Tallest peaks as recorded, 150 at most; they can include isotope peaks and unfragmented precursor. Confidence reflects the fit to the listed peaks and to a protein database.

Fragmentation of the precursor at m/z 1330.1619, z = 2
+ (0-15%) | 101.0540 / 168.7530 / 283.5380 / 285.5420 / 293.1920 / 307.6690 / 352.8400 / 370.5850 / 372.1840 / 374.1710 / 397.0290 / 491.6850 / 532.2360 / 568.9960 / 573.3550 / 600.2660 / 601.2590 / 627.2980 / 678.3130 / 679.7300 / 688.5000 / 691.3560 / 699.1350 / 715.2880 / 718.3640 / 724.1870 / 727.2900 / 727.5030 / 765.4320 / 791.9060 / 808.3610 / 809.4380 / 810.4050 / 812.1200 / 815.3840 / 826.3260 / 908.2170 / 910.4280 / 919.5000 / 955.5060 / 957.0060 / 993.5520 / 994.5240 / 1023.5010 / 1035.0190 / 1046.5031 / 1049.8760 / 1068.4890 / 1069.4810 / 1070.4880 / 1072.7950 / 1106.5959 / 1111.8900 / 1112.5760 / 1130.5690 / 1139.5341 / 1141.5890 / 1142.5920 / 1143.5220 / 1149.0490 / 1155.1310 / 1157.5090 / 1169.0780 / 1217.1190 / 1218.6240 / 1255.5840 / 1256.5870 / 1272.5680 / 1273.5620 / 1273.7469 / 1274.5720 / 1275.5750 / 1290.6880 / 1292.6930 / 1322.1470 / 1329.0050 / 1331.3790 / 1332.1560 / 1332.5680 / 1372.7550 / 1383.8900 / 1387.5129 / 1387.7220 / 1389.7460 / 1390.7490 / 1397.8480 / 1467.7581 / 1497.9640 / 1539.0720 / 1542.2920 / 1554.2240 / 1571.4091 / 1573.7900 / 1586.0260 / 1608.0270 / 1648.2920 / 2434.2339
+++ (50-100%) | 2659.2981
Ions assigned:
ion	m/z
b5-H2O	532.24
y5	573.36
b7-H2O	808.36
b9-H2O	1068.49
y10	1106.60
b10-H2O	1139.53
y22²⁺	1217.12
b11	1272.57
y12	1290.69
y13	1387.72
y15	1573.79
Possible sequences:
1) EPPPEFEFIADPPSISAFDLDVVK | 0.60
Precursor neutral mass: 2658.309 Da

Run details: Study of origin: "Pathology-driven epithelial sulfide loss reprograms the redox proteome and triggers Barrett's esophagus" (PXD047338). Sample organism: Homo sapiens. Recorded for this sample: material: esophageal biopsy. Protease for the digest: trypsin. The measurements were made on timsTOF Pro 2.